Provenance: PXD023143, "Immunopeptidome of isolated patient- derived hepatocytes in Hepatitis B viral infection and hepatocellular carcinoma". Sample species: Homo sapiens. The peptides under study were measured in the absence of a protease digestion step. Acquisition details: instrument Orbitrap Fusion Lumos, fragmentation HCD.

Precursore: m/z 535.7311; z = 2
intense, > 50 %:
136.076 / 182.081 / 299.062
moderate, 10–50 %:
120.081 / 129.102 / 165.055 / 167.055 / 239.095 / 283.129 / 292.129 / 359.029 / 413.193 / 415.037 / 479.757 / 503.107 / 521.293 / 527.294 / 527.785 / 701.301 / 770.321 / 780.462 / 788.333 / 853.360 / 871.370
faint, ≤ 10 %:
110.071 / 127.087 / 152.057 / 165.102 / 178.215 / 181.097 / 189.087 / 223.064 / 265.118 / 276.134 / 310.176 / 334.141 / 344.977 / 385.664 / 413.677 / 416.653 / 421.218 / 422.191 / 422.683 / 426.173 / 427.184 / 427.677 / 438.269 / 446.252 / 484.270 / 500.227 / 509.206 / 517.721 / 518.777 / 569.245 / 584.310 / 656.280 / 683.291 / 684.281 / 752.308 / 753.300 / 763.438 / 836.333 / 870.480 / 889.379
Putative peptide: FQHSSNSTY, very high
Mods: none; Chemical formula: C46H63N13O17; Monoisotopic mass: 1069.4465 Da; Precursor error: +1.1 ppm; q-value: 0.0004; Source protein: Equilibrative nucleoside transporter 3 (SLC29A3, Q9BZD2); Species: Homo sapiens; Stretches of unproven order: F1-Q2, S5-N6
Fragment assignments: 182.08 [y1], 136.08 [imm(Y)], 770.32 [b7-18], 283.13 [y2], 788.33 [b7], 701.30 [b6], 413.19 [b3], 871.37 [b8-18], 120.08 [imm(F)], 889.38 [b8], 683.29 [b6-18], 500.23 [b4], 385.66 [b7-18^2+], 110.07 [imm(H)], 276.13 [b2], 426.17 [int HSSN], 569.25 [b5-18], 265.12 [y2-18]